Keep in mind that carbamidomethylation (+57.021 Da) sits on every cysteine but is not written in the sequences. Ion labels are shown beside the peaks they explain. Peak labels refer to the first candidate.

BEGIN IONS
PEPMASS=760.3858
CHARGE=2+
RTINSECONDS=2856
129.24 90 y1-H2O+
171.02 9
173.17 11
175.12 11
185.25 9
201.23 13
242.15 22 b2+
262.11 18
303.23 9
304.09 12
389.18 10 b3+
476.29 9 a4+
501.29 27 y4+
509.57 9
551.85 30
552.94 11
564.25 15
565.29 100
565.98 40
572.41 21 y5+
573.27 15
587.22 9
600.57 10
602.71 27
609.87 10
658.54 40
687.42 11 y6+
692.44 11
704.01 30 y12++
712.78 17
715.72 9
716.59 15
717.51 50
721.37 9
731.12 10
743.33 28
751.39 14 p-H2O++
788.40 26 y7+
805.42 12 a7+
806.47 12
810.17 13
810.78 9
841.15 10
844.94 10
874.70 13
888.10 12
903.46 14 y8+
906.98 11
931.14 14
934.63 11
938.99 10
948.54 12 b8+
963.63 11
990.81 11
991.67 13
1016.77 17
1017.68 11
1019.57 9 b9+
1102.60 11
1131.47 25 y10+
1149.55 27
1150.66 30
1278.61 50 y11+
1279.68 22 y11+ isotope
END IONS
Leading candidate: LKFDLDTDAPQEK
ID confidence: high
Runners-up: none
Mods: none
Chemical formula: C67H106N16O24
Calculated monoisotopic mass: 1518.7566 Da
Precursor error: +0.3 ppm
Explained intensity: 33%
Cleavages seen: 8 of 12
From protein: OsmC family protein (BK022_15310, A0A1S1NZ19)
Species: Methylorubrum extorquens
Order not fixed by the main ion series: D4-L5, P10-K13

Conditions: The sample material stems from Methylorubrum extorquens PA1. Recorded for this sample: strain: PA1; material: bacterial cells; setting: in planta (Arabidopsis thaliana phyllosphere). Cleaved with trypsin. Recorded with HCD fragmentation (instrument: Orbitrap Fusion). Fragment masses are of low resolution, good to about 0.5 m/z.